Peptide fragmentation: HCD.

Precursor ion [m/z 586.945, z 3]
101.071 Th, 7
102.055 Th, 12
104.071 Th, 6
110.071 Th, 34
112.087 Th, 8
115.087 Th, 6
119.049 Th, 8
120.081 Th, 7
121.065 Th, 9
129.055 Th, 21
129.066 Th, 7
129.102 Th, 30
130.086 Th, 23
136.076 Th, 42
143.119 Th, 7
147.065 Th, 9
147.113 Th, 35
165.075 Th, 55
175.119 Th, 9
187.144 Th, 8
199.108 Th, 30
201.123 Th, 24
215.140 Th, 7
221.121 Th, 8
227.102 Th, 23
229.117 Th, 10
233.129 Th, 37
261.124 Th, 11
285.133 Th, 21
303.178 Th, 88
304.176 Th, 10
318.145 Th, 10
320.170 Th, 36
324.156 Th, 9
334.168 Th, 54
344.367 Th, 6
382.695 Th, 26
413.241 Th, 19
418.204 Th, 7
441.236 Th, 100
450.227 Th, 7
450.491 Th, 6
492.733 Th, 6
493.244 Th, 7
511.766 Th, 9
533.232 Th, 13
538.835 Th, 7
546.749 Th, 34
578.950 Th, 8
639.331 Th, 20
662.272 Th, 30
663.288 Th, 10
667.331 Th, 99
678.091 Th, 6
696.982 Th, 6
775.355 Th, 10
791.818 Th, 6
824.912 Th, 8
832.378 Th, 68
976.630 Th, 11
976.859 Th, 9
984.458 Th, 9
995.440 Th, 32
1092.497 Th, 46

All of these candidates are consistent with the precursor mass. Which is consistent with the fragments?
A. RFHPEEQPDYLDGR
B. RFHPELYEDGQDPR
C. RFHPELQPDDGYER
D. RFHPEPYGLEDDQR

Candidate D, RFHPEPYGLEDDQR. Matching b and y ions: 9 for A, 8 for B, 8 for C and 18 for D.

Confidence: 99%
Matched peaks:
101.071  imm(Q)
102.055  imm(E)
110.071  imm(H)
112.087  imm(R-NH3)
120.081  imm(F)
136.076  imm(Y)
175.119  y1
199.108  int PE-CO
221.121  b3(2+)
227.102  int PE
233.129  int PY-CO
261.124  int PY
285.133  int FH
303.178  y2
304.176  b2
318.145  int PYG
324.156  int PEP
334.168  b5(2+)
382.695  b6(2+)
413.241  a3
418.204  y3
441.236  b3
492.733  b8(2+)
533.232  y4
546.749  y9(2+)
639.331  a5
662.272  y5
667.331  b5
775.355  y6
832.378  y7
984.458  b8
995.440  y8
1092.497  y9